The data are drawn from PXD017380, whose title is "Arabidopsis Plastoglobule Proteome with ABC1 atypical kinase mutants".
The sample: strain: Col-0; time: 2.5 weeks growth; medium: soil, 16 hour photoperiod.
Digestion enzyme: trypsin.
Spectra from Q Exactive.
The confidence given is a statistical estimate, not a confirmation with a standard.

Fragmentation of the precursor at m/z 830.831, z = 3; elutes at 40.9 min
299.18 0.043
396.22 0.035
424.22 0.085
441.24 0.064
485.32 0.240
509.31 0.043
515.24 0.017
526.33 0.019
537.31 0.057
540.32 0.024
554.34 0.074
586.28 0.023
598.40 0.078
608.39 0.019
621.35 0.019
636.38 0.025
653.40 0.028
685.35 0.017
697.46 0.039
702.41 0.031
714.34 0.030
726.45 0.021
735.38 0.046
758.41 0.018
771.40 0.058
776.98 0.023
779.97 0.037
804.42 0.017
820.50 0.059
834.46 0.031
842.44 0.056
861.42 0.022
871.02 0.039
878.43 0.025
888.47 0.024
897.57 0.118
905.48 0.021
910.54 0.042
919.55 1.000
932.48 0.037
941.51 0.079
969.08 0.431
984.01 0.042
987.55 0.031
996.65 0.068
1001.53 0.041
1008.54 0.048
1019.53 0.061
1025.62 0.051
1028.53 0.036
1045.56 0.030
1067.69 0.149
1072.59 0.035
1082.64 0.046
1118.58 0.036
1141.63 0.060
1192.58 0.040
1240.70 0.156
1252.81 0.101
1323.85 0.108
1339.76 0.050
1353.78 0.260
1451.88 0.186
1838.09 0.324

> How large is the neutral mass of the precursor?
2489.471 Da. Working: subtract the proton mass 1.00728 from the m/z, then multiply by 3.

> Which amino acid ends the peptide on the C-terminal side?
Lysine, written K.

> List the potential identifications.
AAALNIVPTSTGAAK[+57.0215]AVSLVLPQLK (confidence 0.90)

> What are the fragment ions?
485.32 (y4); 598.40 (y5 +L); 697.46 (y6 +V); 897.57 (y8 +SL); 996.65 (y9 +V); 1067.69 (y10 +A); 1252.81 (y11 +K[+57.0215]); 1323.85 (y12 +A); 1451.88 (y14 +GA); 726.45 (y14++); 776.98 (y15++ +T); 820.50 (y16++ +S); 871.02 (y17++ +T); 1838.09 (y18 +P); 919.55 (y18++); 969.08 (y19++ +V); 1025.62 (y20++ +I); 1082.64 (y21++ +N); 441.24 (b5); 554.34 (b6 +I); 653.40 (b7 +V); 910.54 (y18-H2O++); 424.22 (b5-NH3); 537.31 (b6-NH3); 636.38 (b7-NH3)